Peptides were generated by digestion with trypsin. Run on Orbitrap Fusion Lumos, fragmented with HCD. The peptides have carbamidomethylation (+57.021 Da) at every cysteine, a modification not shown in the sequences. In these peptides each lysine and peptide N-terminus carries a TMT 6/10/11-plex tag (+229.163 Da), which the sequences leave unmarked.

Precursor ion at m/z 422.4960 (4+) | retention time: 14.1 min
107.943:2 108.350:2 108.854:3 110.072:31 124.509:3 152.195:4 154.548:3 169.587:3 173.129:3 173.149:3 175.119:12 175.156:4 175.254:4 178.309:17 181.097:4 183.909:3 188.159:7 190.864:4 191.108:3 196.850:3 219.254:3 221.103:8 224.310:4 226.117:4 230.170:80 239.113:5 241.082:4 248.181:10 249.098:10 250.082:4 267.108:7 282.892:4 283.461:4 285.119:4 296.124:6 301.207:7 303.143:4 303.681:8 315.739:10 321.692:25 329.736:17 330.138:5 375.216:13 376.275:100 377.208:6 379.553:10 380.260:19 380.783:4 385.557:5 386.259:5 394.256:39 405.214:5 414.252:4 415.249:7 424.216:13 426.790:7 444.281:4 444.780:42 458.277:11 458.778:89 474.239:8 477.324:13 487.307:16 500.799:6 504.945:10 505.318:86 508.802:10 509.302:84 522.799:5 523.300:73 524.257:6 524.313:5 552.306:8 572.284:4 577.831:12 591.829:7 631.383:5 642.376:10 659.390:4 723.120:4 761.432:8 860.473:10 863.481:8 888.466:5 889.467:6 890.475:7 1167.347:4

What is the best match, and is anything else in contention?
AKEEEHEK (0.99)

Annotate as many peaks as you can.
110.07 imm H
230.17 cleaved tag
239.11 int(EH-CO)
249.10 int(EH-H2O)
267.11 int(EH)
301.21 b1
321.69 y3(2+)
329.74 b2(2+)
376.28 y1
377.21 y4-H2O(2+)
394.26 b3(2+)
458.78 b4(2+)
487.31 y2-H2O
505.32 y2
523.30 b5(2+)
591.83 b6(2+)
642.38 y3

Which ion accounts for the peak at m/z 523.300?
The peak at m/z 523.300 is assigned to b5(2+), which represents the first 5 residues (AKEEE), charge 2+.

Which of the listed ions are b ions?
b1, b2, b3, b4, b5 and b6.

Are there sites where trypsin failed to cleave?
Cleavage did not occur after K2; the total is 1.